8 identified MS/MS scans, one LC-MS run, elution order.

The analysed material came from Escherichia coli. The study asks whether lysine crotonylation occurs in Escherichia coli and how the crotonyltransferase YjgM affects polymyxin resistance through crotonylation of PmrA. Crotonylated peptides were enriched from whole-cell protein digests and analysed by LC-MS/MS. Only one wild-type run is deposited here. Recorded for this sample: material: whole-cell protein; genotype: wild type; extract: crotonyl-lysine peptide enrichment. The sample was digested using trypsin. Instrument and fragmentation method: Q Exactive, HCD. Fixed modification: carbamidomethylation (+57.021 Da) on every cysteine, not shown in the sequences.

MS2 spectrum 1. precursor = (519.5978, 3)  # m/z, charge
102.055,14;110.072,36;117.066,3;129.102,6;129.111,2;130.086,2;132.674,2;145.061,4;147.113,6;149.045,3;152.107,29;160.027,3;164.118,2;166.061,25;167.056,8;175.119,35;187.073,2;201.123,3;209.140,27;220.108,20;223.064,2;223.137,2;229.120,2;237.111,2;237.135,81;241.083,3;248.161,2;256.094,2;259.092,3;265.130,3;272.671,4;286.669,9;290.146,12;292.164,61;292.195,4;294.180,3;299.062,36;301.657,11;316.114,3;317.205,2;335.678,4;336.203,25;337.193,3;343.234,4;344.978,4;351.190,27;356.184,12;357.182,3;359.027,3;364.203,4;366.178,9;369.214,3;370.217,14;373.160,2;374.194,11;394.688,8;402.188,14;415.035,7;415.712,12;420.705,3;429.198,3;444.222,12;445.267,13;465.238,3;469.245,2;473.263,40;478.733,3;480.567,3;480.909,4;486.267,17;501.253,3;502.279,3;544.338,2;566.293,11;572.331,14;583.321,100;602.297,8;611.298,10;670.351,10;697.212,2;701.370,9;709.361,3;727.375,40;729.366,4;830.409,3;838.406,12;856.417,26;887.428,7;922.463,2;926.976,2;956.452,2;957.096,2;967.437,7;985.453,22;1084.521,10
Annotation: 175.12 [y1] | 290.15 [y2] | 486.27 [y3] | 583.32 [y4] | 292.16 [y4^2+] | 670.35 [y5] | 335.68 [y5^2+] | 727.38 [y6] | 856.42 [y7] | 985.45 [y8] | 1084.52 [y9] | 611.30 [y10^2+] | 729.37 [y12^2+] | 237.14 [b2] | 336.20 [b3] | 473.26 [b4] | 572.33 [b5] | 286.67 [b5^2+] | 701.37 [b6] | 351.19 [b6^2+] | 830.41 [b7] | 415.71 [b7^2+] | 444.22 [b8^2+] | 469.25 [y3-17] | 566.29 [y4-17] | 709.36 [y6-18] | 838.41 [y7-18] | 602.30 [y10-18^2+] | 956.45 [b9-18] | 478.73 [b9-18^2+] | 209.14 [a2] | 445.27 [a4] | 544.34 [a5] | 117.07 [internal-GS-28] | 145.06 [internal-GS] | 187.07 [internal-EG] | 201.12 [internal-VE-28] | 229.12 [internal-VE] | 241.08 [internal-EE-18] | 259.09 [internal-EE] | 294.18 [internal-PK(cr)] | 316.11 [internal-EEG] | 366.18 [internal-HVE] | 374.19 [internal-HVH] | 102.06 [immonium E] | 110.07 [immonium H]
Likeliest peptide: VHVHVEEGSPK(cr)DR [99%]

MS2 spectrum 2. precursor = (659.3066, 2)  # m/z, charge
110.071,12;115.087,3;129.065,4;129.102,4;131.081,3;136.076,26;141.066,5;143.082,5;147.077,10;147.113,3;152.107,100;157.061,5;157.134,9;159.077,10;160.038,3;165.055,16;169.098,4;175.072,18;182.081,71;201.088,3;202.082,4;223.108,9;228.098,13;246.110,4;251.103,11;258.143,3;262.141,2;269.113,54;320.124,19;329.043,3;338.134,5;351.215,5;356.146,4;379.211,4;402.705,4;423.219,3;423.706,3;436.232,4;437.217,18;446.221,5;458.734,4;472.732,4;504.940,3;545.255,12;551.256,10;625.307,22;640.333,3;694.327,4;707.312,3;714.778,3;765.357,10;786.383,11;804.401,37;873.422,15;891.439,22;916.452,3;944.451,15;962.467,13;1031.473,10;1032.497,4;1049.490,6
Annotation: 182.08 [y1] | 269.11 [y2] | 356.15 [y3] | 379.21 [b4] | 436.23 [b5] | 551.26 [b6] | 804.40 [b8] | 402.71 [b8^2+] | 891.44 [b9] | 446.22 [b9^2+] | 962.47 [b10] | 1049.49 [b11] | 251.10 [y2-18] | 338.13 [y3-18] | 786.38 [b8-18] | 873.42 [b9-18] | 437.22 [b9-18^2+] | 944.45 [b10-18] | 472.73 [b10-18^2+] | 157.13 [a2] | 351.22 [a4] | 131.08 [internal-SA-28] | 141.07 [internal-SA-18] | 147.08 [internal-SS-28] | 157.06 [internal-SS-18] | 159.08 [internal-SA] | 175.07 [internal-SS] | 228.10 [internal-SAS-18] | 246.11 [internal-SAS] | 110.07 [immonium H] | 136.08 [immonium Y]
Likeliest peptide: ALGHGDGK(cr)SASSY [99%]

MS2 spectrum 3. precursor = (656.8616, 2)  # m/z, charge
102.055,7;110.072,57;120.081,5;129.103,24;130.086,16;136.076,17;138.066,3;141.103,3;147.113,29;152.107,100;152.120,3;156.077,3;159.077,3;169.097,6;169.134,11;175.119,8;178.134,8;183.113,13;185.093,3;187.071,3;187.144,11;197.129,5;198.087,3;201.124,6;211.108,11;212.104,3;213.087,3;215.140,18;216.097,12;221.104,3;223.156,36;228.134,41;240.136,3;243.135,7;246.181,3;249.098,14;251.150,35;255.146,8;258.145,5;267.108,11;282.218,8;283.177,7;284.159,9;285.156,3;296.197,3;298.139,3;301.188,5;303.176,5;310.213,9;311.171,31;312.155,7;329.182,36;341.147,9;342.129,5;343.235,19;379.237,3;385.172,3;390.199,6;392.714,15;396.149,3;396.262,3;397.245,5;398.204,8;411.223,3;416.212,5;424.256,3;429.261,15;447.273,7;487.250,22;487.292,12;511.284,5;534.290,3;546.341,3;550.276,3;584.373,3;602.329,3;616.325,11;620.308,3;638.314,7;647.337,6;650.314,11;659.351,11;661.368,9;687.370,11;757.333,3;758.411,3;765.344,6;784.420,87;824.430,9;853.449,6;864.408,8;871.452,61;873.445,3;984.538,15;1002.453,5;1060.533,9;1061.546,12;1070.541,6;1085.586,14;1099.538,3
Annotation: 147.11 [y1] | 343.24 [y2] | 487.29 [y4] | 616.33 [y5] | 687.37 [y6] | 784.42 [y7] | 392.71 [y7^2+] | 871.45 [y8] | 984.54 [y9] | 1085.59 [y10] | 228.13 [b2] | 329.18 [b3] | 129.10 [y1-18] | 130.09 [y1-17] | 853.45 [y8-18] | 534.29 [y10-18^2+] | 211.11 [b2-17] | 311.17 [b3-18] | 312.16 [b3-17] | 424.26 [b4-18] | 511.28 [b5-18] | 301.19 [a3] | 298.14 [internal-PAE] | 385.17 [internal-SPAE] | 416.21 [internal-NTLS] | 638.31 [internal-PAEGSK(cr)] | 102.06 [immonium E]
Likeliest peptide: LNTLSPAEGSK(cr)K [99%]

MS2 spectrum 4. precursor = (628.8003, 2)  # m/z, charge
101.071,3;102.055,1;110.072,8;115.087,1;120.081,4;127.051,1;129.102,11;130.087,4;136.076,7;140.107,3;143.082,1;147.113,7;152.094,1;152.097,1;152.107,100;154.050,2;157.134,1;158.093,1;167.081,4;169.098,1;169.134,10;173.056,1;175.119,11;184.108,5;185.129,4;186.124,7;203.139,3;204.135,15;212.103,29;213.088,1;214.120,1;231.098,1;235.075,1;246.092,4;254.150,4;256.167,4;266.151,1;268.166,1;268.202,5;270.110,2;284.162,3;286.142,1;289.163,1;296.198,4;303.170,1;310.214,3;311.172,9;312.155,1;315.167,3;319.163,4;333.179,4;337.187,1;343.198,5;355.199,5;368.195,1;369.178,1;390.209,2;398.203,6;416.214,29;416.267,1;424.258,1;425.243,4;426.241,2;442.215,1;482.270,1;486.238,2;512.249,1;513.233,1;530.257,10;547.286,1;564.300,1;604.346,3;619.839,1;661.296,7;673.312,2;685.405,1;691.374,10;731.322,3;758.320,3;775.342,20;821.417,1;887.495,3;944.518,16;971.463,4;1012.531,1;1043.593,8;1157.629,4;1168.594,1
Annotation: 147.11 [y1] | 204.14 [y2] | 319.16 [y3] | 416.21 [y4] | 530.26 [y5] | 661.30 [y6] | 775.34 [y7] | 971.46 [y8] | 486.24 [y8^2+] | 173.06 [b2] | 286.14 [b3] | 129.10 [y1-18] | 130.09 [y1-17] | 186.12 [y2-18] | 398.20 [y4-18] | 512.25 [y5-18] | 513.23 [y5-17] | 758.32 [y7-17] | 270.11 [internal-PDG] | 424.26 [internal-LK(cr)N] | 425.24 [internal-DLK(cr)] | 442.22 [internal-K(cr)NM]
Likeliest peptide: GDLK(cr)NMNPDGK [99%]

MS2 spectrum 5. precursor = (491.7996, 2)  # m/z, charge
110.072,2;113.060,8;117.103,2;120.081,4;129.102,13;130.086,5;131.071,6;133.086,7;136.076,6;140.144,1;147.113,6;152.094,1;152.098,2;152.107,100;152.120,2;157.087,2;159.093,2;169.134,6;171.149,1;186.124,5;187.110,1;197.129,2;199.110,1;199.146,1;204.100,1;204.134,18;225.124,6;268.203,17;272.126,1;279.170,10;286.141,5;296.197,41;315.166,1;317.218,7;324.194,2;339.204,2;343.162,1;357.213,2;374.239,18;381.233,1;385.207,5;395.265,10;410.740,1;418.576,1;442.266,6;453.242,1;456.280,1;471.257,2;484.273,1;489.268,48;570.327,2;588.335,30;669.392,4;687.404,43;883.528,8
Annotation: 147.11 [y1] | 588.34 [y6] | 687.40 [y7] | 296.20 [b2] | 395.27 [b3] | 129.10 [y1-18] | 130.09 [y1-17] | 570.33 [y6-18] | 669.39 [y7-18] | 279.17 [b2-17] | 169.13 [a1] | 268.20 [a2] | 286.14 [internal-VAD] | 385.21 [internal-VVAD]
Likeliest peptide: K(cr)VVADAIAK [85%]

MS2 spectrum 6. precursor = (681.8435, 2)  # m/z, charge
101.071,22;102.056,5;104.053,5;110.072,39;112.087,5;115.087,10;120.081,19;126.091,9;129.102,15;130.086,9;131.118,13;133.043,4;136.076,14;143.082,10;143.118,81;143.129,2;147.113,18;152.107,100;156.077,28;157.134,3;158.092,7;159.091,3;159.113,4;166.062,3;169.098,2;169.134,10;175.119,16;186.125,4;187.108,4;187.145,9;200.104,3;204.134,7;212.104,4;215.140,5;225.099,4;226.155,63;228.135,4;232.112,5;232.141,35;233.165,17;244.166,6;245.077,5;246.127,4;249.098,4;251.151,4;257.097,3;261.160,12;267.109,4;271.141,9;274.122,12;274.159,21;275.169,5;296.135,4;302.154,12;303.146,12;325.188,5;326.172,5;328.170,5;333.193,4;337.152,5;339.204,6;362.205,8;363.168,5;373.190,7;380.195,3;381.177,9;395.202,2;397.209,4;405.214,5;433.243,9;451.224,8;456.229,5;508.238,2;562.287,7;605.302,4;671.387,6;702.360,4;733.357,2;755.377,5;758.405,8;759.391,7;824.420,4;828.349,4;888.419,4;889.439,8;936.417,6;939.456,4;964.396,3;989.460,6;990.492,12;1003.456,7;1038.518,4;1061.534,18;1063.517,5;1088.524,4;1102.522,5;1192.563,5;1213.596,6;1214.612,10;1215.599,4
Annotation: 175.12 [y1] | 605.30 [y4] | 702.36 [y5] | 759.39 [y6] | 380.20 [y6^2+] | 888.42 [y7] | 1003.46 [y8] | 1102.52 [y9] | 261.16 [b2] | 158.09 [y1-17] | 939.46 [y8-64] | 1038.52 [y9-64] | 233.17 [a2] | 102.06 [immonium E] | 104.05 [immonium M] | 112.09 [immonium R-17] | 120.08 [immonium F]
Likeliest peptide: IFVDEGPSM(ox)K(cr)R [90%]

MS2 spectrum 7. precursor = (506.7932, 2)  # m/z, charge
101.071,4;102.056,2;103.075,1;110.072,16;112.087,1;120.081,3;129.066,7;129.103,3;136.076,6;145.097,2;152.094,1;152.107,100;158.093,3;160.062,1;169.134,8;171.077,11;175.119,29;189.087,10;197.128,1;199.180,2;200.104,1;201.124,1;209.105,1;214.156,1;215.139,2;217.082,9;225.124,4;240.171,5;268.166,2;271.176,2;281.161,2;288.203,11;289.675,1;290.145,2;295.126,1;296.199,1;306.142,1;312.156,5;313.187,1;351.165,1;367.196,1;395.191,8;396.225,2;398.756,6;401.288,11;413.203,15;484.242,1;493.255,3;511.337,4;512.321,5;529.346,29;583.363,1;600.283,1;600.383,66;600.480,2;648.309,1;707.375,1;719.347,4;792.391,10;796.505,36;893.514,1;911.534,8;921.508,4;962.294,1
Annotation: 175.12 [y1] | 288.20 [y2] | 401.29 [y3] | 529.35 [y4] | 600.38 [y5] | 796.51 [y6] | 398.76 [y6^2+] | 911.53 [y7] | 217.08 [b2] | 413.20 [b3] | 484.24 [b4] | 158.09 [y1-17] | 271.18 [y2-17] | 511.34 [y4-18] | 512.32 [y4-17] | 893.51 [y7-18] | 395.19 [b3-18] | 707.38 [b6-18] | 189.09 [a2] | 200.10 [internal-AQ] | 240.17 [internal-K(cr)A-28] | 268.17 [internal-K(cr)A] | 312.16 [internal-DK(cr)] | 313.19 [internal-AQL] | 396.23 [internal-K(cr)AQ] | 101.07 [immonium Q] | 112.09 [immonium R-17]
Likeliest peptide: TDK(cr)AQLLR [99%]

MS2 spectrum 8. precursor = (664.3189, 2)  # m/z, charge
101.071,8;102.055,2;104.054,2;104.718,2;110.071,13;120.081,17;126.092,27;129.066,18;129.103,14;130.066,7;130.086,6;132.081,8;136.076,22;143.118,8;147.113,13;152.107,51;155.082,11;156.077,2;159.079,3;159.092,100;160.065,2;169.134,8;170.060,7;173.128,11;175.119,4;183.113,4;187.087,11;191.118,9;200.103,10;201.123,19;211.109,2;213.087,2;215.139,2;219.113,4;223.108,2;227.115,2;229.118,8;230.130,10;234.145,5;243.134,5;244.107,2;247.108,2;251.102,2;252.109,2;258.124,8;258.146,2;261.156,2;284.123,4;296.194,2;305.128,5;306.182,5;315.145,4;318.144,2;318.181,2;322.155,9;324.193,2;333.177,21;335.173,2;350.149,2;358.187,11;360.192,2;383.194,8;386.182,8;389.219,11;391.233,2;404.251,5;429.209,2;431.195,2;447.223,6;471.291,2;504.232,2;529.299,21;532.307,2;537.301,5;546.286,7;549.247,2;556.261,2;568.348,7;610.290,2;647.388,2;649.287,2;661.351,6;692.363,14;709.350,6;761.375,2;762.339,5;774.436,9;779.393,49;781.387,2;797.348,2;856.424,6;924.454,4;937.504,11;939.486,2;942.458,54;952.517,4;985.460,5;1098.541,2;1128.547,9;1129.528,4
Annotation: 147.11 [y1] | 333.18 [y3] | 529.30 [y4] | 692.36 [y5] | 779.39 [y6] | 942.46 [y7] | 1128.55 [y8] | 129.07 [b2] | 200.10 [b3] | 386.18 [b4] | 549.25 [b5] | 129.10 [y1-18] | 130.09 [y1-17] | 258.15 [y2-18] | 924.45 [y7-18] | 556.26 [y8-17^2+] | 101.07 [a2] | 358.19 [a4] | 223.11 [internal-YS-28] | 230.13 [internal-AW-28] | 251.10 [internal-YS] | 258.12 [internal-AW] | 315.15 [internal-GAW] | 322.16 [internal-WY-28] | 350.15 [internal-WY] | 360.19 [internal-YK(cr)] | 383.19 [internal-K(cr)GE] | 447.22 [internal-SYK(cr)] | 610.29 [internal-YSYK(cr)] | 102.06 [immonium E] | 136.08 [immonium Y] | 159.09 [immonium W]
Likeliest peptide: AGAWYSYK(cr)GEK [99%]